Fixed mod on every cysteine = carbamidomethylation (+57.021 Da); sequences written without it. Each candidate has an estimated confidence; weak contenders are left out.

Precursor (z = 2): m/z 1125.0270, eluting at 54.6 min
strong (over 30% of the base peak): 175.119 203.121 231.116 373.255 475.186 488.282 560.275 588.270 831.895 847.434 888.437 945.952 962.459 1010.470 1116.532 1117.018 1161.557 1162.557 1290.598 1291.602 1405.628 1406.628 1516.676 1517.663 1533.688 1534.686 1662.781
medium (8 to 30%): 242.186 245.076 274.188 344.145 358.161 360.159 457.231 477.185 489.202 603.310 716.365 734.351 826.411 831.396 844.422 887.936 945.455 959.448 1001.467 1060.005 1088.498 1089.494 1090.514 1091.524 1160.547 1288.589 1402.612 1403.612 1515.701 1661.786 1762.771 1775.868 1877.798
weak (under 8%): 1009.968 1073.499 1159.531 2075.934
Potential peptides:
  MVEDLKQDEAQDLMDDVVR | very strong
Precursor error: +1.9 ppm | Share of listed intensity explained: 64% | Bonds covered: 17 of 18 | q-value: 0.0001 | From protein: Uncharacterized protein (PSYICH_LOCUS1702, A0A9P0CBI3) | Protein positions: 151-169 | Protein's organism: Psylliodes chrysocephalus
Fragment ions: 475.186: b4, 1406.628: y12 13C, 488.282: y4, 847.434: y7, 373.255: y3, 1405.628: y12, 1533.688: y13, 1291.602: y11 13C, 175.119: y1, 1162.557: y10 13C, 588.270: b5, 203.121: a2, 231.116: b2, 1161.557: y10, 962.459: y8, 1290.598: y11, 560.275: a5, 844.422: b7, 734.351: y6, 1091.524: y9 13C, 831.396: y14++, 603.310: y5, 1090.514: y9, 959.448: b8, 887.936: y15++, 360.159: b3, 1661.786: y14, 1403.612: b12 13C, 274.188: y2, 344.145: internal VED, 242.186: internal LK, 358.161: internal EDL, 1089.494: b9 13C, 1402.612: b12, 716.365: b6, 457.231: internal VEDL, 945.455: y16++, 1088.498: b9, 826.411: b7-H2O, 245.076: internal ED, 1515.701: b13, 1073.499: y9-NH3, 1009.968: y17++, 1159.531: b10

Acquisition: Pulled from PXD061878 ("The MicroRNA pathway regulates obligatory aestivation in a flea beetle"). Derived from Psylliodes chrysocephalus. Conditions of this sample: material: whole body, adult females (pool of 4). Peptides were produced with trypsin as the protease. The measurements used Q Exactive as the mass spectrometer and HCD for fragmentation.